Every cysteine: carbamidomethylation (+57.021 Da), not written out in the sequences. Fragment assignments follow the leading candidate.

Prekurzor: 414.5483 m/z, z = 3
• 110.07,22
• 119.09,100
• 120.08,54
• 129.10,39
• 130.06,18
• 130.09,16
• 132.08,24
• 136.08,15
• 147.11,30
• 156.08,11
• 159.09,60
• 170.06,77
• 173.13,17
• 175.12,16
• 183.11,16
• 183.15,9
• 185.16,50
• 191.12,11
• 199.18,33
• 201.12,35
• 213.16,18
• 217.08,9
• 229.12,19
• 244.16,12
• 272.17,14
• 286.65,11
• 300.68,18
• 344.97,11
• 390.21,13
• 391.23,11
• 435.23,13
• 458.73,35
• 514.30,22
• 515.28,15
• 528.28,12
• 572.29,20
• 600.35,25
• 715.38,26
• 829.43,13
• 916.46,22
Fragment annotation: y1 +K = 147.11, y6 = 715.38, y9++ +PDK = 528.28, y1-H2O = 129.10, y1-NH3 = 130.09, imm W = 159.09
ID: WPDKPEGWVK - 90%
Molecular formula: C60H84N14O15
Monoisotopic mass: 1240.6241 Da
Bonds covered: 3 of 9
Neutral mass: 1240.623 Da
Probable second peptide in the scan: VLISGSIHYPR/3 at m/z 414.57, with y1 = 175.12, b2 = 213.16, y2 = 272.17, y3 = 435.23, y4 = 572.29, y7 = 829.43, y8 = 916.46

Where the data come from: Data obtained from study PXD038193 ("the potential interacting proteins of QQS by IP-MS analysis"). The sample analysed here came from Arabidopsis thaliana. The sample: material: anthers; time: flower stage 12-15; genotype: QQS overexpression (35S:QQS-Flag); extract: anti-FLAG immunoprecipitation. The proteins underwent trypsin digestion. Instrument and fragmentation method: LTQ, HCD.